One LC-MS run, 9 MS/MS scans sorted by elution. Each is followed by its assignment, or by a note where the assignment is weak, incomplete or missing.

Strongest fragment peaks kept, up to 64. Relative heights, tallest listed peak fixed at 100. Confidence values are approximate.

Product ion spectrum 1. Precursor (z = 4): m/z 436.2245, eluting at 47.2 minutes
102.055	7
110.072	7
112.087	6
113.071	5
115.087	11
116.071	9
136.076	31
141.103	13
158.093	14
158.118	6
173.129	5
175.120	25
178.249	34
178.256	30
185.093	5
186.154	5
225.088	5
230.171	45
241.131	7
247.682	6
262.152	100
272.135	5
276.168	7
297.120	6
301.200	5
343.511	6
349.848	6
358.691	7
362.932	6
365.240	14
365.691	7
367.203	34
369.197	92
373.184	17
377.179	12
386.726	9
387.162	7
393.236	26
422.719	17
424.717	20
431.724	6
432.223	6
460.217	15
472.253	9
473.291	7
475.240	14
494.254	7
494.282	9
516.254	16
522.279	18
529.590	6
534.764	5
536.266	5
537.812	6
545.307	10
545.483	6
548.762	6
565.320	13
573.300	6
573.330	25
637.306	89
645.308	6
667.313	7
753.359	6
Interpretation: (+229.16)-YEDTRDSIRDSR
How sure: very high, 98%
PTMs: a TMT 6/10/11-plex tag on the N-terminus
Error: +5.5 ppm
Explained peaks: 102.055 -> imm. E | 112.087 -> imm. R-NH3 | 136.076 -> imm. Y | 158.093 -> y1-NH3 | 175.120 -> y1 | 230.171 -> intact tag | 262.152 -> y2 | 272.135 -> internal RD | 358.691 -> y6-NH3++ | 365.240 -> a1 | 367.203 -> y6++ | 369.197 -> y9+++ | 373.184 -> internal DTR | 377.179 -> y3 | 393.236 -> b1 | 424.717 -> y7++ | 431.724 -> precursor-H2O++++ | 460.217 -> internal TRDS | 472.253 -> internal RDSI | 494.282 -> a2 | 516.254 -> y4-NH3 | 522.279 -> b2 | 548.762 -> b7++ | 637.306 -> b3

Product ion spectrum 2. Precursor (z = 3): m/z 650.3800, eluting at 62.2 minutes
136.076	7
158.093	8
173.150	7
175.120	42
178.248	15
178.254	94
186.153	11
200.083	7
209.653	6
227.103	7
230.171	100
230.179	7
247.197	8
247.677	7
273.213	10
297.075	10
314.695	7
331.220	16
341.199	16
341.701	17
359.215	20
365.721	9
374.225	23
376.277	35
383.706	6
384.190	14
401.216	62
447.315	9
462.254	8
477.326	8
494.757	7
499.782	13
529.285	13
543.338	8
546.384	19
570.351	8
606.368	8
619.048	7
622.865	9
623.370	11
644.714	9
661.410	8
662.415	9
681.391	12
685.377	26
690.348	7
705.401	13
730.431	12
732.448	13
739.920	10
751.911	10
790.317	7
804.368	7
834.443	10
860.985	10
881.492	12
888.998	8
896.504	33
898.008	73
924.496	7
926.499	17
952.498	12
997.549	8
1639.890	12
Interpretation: (+229.16)-ELANTK(+229.16)EEEAK(+229.16)
How sure: high, 85%
Alternative assignments: something else (very low, 15%)
PTMs: a TMT 6/10/11-plex tag on the N-terminus, a TMT 6/10/11-plex tag on K6 and a TMT 6/10/11-plex tag on K11
Error: +4.9 ppm
Explained peaks: 230.171 -> intact tag | 331.220 -> a1 | 359.215 -> b1 | 376.277 -> y1 | 447.315 -> y2 | 543.338 -> b3 | 622.865 -> b7++ | 623.370 -> b7++ M+1 | 705.401 -> y4 | 751.911 -> b9++ | 834.443 -> y5

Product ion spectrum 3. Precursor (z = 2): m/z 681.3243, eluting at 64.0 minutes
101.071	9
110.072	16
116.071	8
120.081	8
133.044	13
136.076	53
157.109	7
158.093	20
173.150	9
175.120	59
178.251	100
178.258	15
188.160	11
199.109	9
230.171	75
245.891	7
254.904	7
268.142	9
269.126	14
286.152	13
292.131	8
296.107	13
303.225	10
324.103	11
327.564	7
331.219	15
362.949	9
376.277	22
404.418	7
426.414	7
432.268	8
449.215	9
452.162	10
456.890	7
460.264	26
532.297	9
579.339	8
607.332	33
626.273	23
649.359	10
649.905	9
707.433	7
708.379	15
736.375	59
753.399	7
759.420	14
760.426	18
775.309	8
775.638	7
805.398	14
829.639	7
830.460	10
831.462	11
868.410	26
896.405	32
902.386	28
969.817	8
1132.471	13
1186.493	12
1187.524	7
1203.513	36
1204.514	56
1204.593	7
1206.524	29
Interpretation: (+229.16)-TEFEC(+57.02)YQR
How sure: moderate, 80%
Alternative assignments: something else (very low, 20%)
Explained peaks: 101.071 -> imm. Q | 120.081 -> imm. F | 133.044 -> imm. C(cam) | 136.076 -> imm. Y | 157.109 -> y1-H2O | 158.093 -> y1-NH3 | 175.120 -> y1 | 230.171 -> intact tag | 286.152 -> y2-NH3 | 303.225 -> a1 | 331.219 -> b1 | 432.268 -> a2 | 449.215 -> y3-NH3 | 452.162 -> internal C(+57.02)YQ | 460.264 -> b2 | 579.339 -> a3 | 607.332 -> b3 | 626.273 -> y4 | 708.379 -> a4 | 736.375 -> b4 | 868.410 -> a5 | 896.405 -> b5 | 902.386 -> y6 | 1187.524 -> b7

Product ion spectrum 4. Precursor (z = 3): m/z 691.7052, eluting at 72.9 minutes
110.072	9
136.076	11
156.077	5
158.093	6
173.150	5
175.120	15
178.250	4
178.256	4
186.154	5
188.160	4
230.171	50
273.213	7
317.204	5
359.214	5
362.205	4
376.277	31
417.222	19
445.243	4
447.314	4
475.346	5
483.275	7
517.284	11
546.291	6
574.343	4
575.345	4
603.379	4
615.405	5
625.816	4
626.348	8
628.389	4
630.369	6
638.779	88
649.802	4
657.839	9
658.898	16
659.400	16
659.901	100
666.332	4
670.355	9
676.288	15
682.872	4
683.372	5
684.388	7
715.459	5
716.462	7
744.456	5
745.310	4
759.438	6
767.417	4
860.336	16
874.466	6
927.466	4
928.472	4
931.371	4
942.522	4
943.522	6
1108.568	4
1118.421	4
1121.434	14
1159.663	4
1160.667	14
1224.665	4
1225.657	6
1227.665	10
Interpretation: (+229.16)-REQPPQAYDLTELQR
How sure: moderate, 70%
Alternative assignments: something else (very low, 30%)
Explained peaks: 136.076 -> imm. Y | 158.093 -> y1-NH3 | 175.120 -> y1 | 230.171 -> intact tag | 362.205 -> b4-NH3++ | 483.275 -> b6++ | 626.348 -> b3-NH3 | 657.839 -> b9++ | 759.438 -> y6 | 874.466 -> y7 | 1108.568 -> y9

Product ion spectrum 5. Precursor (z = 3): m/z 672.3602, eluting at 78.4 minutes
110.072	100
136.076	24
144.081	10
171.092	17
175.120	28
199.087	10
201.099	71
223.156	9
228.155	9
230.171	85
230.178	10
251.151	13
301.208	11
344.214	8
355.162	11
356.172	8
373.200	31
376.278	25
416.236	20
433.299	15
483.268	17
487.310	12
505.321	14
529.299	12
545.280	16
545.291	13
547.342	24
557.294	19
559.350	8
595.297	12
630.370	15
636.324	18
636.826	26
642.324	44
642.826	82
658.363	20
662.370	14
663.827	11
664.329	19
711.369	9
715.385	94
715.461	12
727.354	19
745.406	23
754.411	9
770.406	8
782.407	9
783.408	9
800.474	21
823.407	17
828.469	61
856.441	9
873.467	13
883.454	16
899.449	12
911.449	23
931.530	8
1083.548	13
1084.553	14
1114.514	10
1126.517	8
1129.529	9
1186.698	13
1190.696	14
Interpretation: (+229.16)-ADELGIHLQM(+15.99)DNGK(+229.16)
How sure: very high, 99%
PTMs: a TMT 6/10/11-plex tag on the N-terminus, oxidation on M10 and a TMT 6/10/11-plex tag on K14
Error: +1.4 ppm
Explained peaks: 110.072 -> imm. H | 230.171 -> intact tag | 301.208 -> b1 | 376.278 -> y1 | 416.236 -> b2 | 433.299 -> y2 | 483.268 -> b7++ | 545.280 -> b3 | 547.342 -> y3 | 630.370 -> a4 | 658.363 -> b4 | 662.370 -> y4 | 715.385 -> b5 | 745.406 -> y5-CH4SO | 800.474 -> a6 | 828.469 -> b6 | 873.467 -> y6-CH4SO

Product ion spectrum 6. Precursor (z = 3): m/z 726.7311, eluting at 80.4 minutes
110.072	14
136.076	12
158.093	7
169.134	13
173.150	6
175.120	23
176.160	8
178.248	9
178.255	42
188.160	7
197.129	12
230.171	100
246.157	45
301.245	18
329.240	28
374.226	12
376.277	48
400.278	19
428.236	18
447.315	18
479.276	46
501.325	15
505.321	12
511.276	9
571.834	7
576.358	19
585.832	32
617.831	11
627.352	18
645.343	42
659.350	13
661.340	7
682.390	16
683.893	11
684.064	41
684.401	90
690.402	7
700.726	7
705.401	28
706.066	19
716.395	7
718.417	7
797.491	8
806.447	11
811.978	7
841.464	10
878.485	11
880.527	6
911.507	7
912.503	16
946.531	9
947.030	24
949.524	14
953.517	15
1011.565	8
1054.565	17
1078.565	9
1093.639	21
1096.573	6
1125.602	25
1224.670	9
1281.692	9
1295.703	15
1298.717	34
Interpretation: (+229.16)-M(+15.99)DK(+229.16)GDVNM(+15.99)LPVLEAR
How sure: moderate, 75%
Alternative assignments: something else (very low, 25%)
Explained peaks: 158.093 -> y1-NH3 | 175.120 -> y1 | 230.171 -> intact tag | 246.157 -> y2 | 428.236 -> b2-CH4SO | 511.276 -> b5++ | 617.831 -> b7++ | 684.401 -> y6 | 705.401 -> precursor-CH4SO+++ | 797.491 -> y7 | 880.527 -> y8-CH4SO | 1093.639 -> y10-CH4SO

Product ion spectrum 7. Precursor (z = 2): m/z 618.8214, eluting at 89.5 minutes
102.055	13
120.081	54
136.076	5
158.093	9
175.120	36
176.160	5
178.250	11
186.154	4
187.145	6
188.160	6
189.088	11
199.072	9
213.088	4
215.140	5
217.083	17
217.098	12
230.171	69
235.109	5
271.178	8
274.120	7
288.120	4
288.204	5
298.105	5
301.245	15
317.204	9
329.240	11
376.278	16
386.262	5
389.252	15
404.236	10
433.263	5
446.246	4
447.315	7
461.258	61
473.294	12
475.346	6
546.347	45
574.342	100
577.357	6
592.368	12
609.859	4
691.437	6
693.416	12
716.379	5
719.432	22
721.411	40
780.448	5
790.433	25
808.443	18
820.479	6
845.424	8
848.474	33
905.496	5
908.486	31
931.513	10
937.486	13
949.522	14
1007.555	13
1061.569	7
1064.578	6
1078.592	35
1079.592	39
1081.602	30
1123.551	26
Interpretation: no peptide assigned

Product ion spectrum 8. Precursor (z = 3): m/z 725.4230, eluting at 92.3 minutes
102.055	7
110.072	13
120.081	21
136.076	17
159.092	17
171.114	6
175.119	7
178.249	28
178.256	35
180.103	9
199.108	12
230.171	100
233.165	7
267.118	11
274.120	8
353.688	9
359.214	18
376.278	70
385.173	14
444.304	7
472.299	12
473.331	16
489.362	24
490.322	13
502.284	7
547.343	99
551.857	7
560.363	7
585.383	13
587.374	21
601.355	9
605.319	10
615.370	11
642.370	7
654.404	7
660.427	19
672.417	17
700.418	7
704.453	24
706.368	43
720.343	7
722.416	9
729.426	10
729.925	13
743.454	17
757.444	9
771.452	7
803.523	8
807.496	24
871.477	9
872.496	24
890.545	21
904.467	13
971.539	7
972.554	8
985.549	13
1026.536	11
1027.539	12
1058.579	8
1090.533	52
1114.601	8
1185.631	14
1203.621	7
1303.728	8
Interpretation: (+229.16)-EILSAEQGGAVSVSQLK(+229.16)
How sure: very high, 99%
PTMs: a TMT 6/10/11-plex tag on the N-terminus and a TMT 6/10/11-plex tag on K17
Error: +5.1 ppm
Explained peaks: 102.055 -> imm. E | 230.171 -> intact tag | 359.214 -> b1 | 376.278 -> y1 | 444.304 -> a2 | 472.299 -> b2 | 489.362 -> y2 | 585.383 -> b3 | 654.404 -> b4-H2O | 672.417 -> b4 | 704.453 -> y4 | 743.454 -> b5 | 803.523 -> y5 | 872.496 -> b6 | 1114.601 -> b9 | 1185.631 -> b10

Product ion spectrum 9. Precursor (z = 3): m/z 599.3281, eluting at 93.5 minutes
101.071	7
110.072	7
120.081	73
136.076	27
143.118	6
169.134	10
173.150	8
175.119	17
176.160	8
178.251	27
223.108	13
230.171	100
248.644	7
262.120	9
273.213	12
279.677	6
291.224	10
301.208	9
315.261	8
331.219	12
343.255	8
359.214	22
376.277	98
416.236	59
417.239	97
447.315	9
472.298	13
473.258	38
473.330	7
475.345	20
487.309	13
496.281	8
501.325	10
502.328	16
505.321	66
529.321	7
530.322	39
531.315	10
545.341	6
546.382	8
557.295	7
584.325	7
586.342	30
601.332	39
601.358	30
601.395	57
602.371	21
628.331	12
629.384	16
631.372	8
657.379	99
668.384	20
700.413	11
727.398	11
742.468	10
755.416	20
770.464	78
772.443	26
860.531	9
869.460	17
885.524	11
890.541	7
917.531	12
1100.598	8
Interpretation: unassigned

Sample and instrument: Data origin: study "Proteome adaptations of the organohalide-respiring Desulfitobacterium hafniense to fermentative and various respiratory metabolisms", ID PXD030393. Material from Desulfitobacterium hafniense DCB-2 was analysed. Digestion: trypsin. Acquisition: HCD on Orbitrap Fusion Lumos.